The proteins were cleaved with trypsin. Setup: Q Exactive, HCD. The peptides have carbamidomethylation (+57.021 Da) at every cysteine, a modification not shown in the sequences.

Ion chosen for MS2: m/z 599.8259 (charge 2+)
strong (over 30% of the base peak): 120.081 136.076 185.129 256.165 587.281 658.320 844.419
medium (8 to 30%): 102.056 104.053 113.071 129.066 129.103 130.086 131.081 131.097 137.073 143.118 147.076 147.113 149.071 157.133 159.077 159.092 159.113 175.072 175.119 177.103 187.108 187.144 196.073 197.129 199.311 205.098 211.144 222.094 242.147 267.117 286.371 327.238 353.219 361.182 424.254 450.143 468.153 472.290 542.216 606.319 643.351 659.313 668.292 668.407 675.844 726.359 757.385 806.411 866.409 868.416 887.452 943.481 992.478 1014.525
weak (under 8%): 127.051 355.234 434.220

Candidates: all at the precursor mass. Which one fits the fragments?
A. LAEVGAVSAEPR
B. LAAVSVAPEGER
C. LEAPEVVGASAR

Answer: B (LAAVSVAPEGER). b and y ions that find a matching peak: 3 for A, 11 for B and 1 for C.

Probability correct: 99%
Peak annotations:
Imm-E 102.056
a2 157.133
y1 175.119
b2 185.129
b3 256.165
a4 327.238
b4 355.234
y3 361.182
b5-H2O 424.254
y5 587.281
y6 658.320
y7 757.385
y8 844.419
y9 943.481
y10 1014.525